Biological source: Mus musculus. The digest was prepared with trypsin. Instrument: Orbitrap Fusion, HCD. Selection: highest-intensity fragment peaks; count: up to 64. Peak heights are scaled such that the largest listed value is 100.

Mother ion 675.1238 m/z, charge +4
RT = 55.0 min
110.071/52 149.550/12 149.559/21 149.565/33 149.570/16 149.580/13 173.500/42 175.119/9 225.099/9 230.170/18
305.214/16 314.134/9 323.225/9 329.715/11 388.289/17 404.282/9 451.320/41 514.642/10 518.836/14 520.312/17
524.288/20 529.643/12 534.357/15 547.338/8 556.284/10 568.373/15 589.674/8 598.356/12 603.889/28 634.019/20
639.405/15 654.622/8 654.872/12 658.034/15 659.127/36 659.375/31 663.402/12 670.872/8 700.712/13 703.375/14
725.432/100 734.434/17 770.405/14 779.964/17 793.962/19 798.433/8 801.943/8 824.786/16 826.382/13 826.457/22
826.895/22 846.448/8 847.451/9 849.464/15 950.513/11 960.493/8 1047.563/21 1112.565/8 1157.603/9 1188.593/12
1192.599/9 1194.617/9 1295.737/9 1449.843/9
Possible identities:
1. [TMTpro]-VK[TMTpro]AEVAAGDHPTDAEM[Oxidation]K[TMTpro] [almost certain]
Mass error: +1.3 ppm
Share of listed intensity explained: 54%
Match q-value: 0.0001
Species: Mus musculus
Residues whose order the peaks leave open: K2-E4, G8-D9, P11-D13, A14-E15
Fragment ions: b9++ 725.432, imm(H) 110.071, y1 451.320, prec-CH4SO++++ 659.127, prec-CH4SO++++ M+1 659.375, b6++ 603.889, y7-CH4SO 1047.563, b13+++ 634.019, y7-CH4SO++ 524.288, b10++ 793.962, y4-CH4SO 734.434, tag ion 305.214, y2-CH4SO 534.357, y5-CH4SO 849.464, b5++ 568.373, b7++ 639.405, b4++ 518.836, b15+++ 700.712, b10+++ 529.643, y2 598.356, y3-CH4SO 663.402, y6-CH4SO 950.513, y7++ 556.284, b9 1449.843, b1 404.282, int PTD 314.134, y4 798.433, prec-NH3++++ 670.872